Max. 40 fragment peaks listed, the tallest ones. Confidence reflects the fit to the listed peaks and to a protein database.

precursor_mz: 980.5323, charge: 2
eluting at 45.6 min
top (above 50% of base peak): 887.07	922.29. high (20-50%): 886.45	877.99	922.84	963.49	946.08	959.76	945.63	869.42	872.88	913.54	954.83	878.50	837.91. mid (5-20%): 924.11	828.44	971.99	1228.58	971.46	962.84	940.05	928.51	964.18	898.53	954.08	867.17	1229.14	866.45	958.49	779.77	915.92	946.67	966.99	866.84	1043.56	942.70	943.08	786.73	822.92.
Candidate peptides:
#1 TLKDGITGKEALEQSTVAV (tentative)
Observed mass: 1959.050 Da
Peaks accounted for:
922.29 → b18++
971.46 → precursor-H2O++
1043.56 → b10

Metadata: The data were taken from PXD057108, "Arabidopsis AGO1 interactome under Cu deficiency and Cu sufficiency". Sample from Arabidopsis thaliana. The sample: strain: Col-0; material: seedlings; time: 12 days growth; extract: Strep-Tactin affinity purification of TST-AGO1 complexes. The digesting enzyme was trypsin. The fragmentation method was CID, and the measurements were made on Orbitrap Fusion. Fragment masses are of low resolution, good to about 0.5 m/z.